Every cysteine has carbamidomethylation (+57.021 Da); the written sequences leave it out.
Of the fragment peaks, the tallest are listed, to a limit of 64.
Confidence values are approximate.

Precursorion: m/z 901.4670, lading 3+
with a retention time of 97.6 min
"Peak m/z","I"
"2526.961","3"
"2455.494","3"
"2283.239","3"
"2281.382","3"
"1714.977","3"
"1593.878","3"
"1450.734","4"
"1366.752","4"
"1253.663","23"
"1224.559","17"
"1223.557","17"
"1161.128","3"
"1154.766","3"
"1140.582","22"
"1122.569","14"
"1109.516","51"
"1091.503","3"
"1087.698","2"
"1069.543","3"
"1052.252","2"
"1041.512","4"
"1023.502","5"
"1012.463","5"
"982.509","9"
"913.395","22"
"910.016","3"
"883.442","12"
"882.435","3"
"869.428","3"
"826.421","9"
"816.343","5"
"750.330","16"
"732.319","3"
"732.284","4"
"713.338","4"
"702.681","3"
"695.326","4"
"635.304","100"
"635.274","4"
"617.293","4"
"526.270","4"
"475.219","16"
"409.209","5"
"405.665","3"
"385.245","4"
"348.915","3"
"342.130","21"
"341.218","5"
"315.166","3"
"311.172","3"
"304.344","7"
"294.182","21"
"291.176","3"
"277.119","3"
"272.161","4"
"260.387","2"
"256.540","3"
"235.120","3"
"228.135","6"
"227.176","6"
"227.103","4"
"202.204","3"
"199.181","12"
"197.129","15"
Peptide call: LNHFSNLGVSALLLNPVYDPEDFK [confident]
Calculated mass: 2701.3752 Da | Precursor mass error: +1.5 ppm | Intensity explained: 84% | Bond coverage: 17 of 23 | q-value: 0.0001
Peak identities: 294.182 [y2 +FK] | 409.209 [y3 +D] | 635.304 [y5 +PE] | 750.330 [y6 +D] | 913.395 [y7 +Y] | 1012.463 [y8 +V] | 1109.516 [y9 +P] | 1223.557 [y10 +N] | 228.135 [b2 +LN] | 713.338 [b6] | 826.421 [b7 +L] | 883.442 [b8 +G] | 982.509 [b9 +V] | 1069.543 [b10 +S] | 1140.582 [b11 +A] | 1253.663 [b12 +L] | 1366.752 [b13 +L] | 1593.878 [b15 +LN] | 617.293 [y5-18] | 732.319 [y6-18] | 1091.503 [y9-18] | 695.326 [b6-18] | 526.270 [b10-18^2] | 1122.569 [b11-18] | 197.129 [internal PV] | 199.181 [internal LL-28] | 227.103 [internal PE] | 227.176 [internal LL] | 272.161 [internal SAL] | 311.172 [internal NPV] | 315.166 [internal SNL] | 341.218 [internal LLN] | 342.130 [internal DPE] | 385.245 [internal SALL] | 475.219 [internal PVYD] | 1224.559 [y10 13C]

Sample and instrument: Proteins were digested with trypsin. The experiment used Q Exactive as its mass spectrometer.